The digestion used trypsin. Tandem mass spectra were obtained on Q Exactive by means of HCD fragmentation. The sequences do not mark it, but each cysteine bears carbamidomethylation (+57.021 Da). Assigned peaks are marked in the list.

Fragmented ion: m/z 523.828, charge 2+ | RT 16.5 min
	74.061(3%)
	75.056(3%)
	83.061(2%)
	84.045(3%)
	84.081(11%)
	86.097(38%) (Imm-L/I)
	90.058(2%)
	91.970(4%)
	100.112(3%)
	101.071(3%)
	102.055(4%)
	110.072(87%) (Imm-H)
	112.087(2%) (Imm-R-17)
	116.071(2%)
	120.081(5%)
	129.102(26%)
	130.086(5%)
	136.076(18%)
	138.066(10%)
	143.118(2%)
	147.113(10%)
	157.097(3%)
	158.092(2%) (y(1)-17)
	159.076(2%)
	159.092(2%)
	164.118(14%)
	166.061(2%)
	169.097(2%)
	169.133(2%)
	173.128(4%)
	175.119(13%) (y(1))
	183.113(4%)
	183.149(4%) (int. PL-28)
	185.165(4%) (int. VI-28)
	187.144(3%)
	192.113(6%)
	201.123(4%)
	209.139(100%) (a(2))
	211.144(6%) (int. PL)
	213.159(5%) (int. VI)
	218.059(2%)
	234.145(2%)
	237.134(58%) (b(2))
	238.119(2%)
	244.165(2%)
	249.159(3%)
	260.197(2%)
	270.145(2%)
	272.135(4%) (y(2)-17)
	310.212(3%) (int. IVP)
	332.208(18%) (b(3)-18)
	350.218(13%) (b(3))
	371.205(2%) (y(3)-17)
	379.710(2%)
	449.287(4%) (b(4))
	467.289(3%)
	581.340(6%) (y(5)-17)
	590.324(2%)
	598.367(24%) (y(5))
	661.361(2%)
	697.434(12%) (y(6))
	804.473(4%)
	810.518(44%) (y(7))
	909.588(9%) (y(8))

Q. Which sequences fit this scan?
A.
1. HVIVPLVNR 0.99

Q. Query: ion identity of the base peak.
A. You are looking at a(2) at m/z 209.139, which corresponds to the first 2 residues (HV), charge 1+, minus CO.